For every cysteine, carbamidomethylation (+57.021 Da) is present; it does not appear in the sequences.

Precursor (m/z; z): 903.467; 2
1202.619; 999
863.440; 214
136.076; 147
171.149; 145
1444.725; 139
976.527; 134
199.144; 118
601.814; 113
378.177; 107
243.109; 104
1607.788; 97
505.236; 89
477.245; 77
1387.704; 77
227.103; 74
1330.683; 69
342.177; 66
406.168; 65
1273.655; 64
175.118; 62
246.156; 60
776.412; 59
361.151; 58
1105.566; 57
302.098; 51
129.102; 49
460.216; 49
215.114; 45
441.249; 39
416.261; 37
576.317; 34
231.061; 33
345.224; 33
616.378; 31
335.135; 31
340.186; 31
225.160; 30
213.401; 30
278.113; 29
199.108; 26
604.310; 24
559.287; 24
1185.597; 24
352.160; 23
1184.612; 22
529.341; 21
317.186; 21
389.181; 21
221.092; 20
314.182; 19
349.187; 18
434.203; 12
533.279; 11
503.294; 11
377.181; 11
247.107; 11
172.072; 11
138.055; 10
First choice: VVYGGGAPEISCSLAVAR (firm)
Modifications: only the fixed ones
Molecular formula: C78H128N22O25S
Intensity explained: 77%
Backbone bonds with an ion: 16 of 17
Protein: T-complex protein 1 subunit epsilon (DPMN_078867, A0A9D3YRZ6)
Location: 418-435
Neutral mass: 1804.919 Da
Assignments: 1202.62 y11 | 863.44 y8 | 136.08 immonium Y | 171.15 a2 | 1444.73 y15 | 976.53 y9 | 199.14 b2 | 601.81 y11^2 | 243.11 internal GGGA | 1607.79 y16 | 1387.70 y14 | 227.10 internal PE | 1330.68 y13 | 1273.66 y12 | 175.12 y1 | 246.16 y2 | 776.41 y7 | 1105.57 y10 | 416.26 y4 | 576.32 a7 | 345.22 y3 | 616.38 y6 | 335.14 internal YGGG | 340.19 internal PEI | 278.11 internal YGG | 199.11 internal PE-CO | 604.31 b7 | 1185.60 y11-NH3 | 1184.61 y11-H2O | 529.34 y5 | 221.09 internal YG | 533.28 b6 | 377.18 internal VYGG | 172.07 internal GGG

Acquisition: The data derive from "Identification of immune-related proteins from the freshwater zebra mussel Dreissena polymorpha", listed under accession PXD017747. The sample was sourced from Dreissena polymorpha. Cleavage enzyme: trypsin. Acquisition was done on Q Exactive HF.